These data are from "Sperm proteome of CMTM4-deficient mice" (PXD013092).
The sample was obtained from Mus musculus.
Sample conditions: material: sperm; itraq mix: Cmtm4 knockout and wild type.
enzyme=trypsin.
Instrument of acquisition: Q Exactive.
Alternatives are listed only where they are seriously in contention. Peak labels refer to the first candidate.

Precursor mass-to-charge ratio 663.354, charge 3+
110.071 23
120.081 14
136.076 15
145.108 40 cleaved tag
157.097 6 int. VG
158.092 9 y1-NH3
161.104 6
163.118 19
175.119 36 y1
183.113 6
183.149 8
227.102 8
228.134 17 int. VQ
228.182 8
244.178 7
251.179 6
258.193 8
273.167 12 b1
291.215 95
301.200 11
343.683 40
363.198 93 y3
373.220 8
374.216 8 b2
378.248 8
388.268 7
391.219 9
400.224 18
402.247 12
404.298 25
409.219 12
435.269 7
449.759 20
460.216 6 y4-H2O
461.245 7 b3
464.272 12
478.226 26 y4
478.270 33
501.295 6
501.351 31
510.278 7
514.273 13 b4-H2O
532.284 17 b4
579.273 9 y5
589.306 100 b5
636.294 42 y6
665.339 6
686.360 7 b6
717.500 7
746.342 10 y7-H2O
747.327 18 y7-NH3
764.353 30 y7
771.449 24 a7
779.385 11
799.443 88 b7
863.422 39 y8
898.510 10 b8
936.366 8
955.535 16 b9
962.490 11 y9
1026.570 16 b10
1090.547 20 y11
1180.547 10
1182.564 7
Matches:
#1 (itraq4)-QTSAGPLVGAVVQGTN(deam)STR	0.99
Elemental formula: C80[13C]3H142N25[15N]O30
Calculated mass: 1987.0456 Da
Backbone bonds with an ion: 17 of 18
From protein: Glycerol kinase 2 (Gk2, Q9WU65)